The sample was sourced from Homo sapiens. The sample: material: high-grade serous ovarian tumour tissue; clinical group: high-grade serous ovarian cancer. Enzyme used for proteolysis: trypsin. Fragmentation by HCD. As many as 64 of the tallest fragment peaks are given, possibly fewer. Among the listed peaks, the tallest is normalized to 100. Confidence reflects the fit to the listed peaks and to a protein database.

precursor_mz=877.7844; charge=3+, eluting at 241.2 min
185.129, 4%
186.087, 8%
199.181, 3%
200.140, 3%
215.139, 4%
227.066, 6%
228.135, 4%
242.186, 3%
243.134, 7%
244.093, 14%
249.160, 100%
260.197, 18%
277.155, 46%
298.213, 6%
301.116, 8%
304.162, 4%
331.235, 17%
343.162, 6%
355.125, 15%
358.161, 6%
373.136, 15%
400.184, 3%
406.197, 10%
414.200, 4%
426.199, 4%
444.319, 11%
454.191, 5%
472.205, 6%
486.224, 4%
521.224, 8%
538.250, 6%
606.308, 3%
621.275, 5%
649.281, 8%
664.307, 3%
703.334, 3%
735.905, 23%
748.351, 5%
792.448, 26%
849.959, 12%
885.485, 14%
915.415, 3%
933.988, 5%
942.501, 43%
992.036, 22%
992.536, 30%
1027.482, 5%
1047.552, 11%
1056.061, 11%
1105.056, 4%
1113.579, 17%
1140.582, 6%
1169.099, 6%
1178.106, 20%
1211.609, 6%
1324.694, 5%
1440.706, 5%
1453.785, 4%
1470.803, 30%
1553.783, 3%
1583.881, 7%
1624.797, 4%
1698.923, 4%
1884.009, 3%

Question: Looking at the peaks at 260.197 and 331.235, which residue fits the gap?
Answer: With a residue mass of 71.037, alanine (A) matches the gap of 71.038.

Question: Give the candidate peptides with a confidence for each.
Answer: YLEDQVNADLPC[Carbamidomethyl]EIEREILALK - confident, 99%

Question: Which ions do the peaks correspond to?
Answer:
  185.129 internal LA
  186.087 internal NA
  200.140 internal QV-CO
  215.139 internal LE-CO
  228.135 internal QV
  242.186 y2-H2O
  243.134 internal LE
  244.093 internal DQ
  249.160 a2
  260.197 y2
  277.155 b2
  298.213 internal ILA
  301.116 internal NAD
  331.235 y3
  343.162 internal DQV
  355.125 internal EDQ-H2O
  358.161 internal LED
  373.136 internal EDQ
  400.184 internal VNAD
  406.197 b3
  414.200 internal NADL
  444.319 y4
  472.205 internal EDQV
  486.224 internal LEDQ
  521.224 b4
  649.281 b5
  735.905 y12^2+
  748.351 b6
  792.448 y13^2+
  849.959 y14^2+
  885.485 y15^2+
  915.415 b8-H2O
  933.988 y16-NH3^2+
  942.501 y16^2+
  992.036 y17^2+
  992.536 y17^2+ M+1
  1047.552 y18-NH3^2+
  1056.061 y18^2+
  1105.056 y19-NH3^2+
  1113.579 y19^2+
  1169.099 y20-H2O^2+
  1178.106 y20^2+
  1453.785 y12-NH3
  1470.803 y12
  1583.881 y13
  1698.923 y14
  1884.009 y16

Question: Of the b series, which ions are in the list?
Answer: b2, b3, b4, b5 and b6.

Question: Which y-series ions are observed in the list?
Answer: y2, y3, y4, y12, y13, y14, y15, y16, y17, y18, y19 and y20.

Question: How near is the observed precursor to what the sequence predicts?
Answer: Expected m/z 877.7827; deviation +2.0 ppm.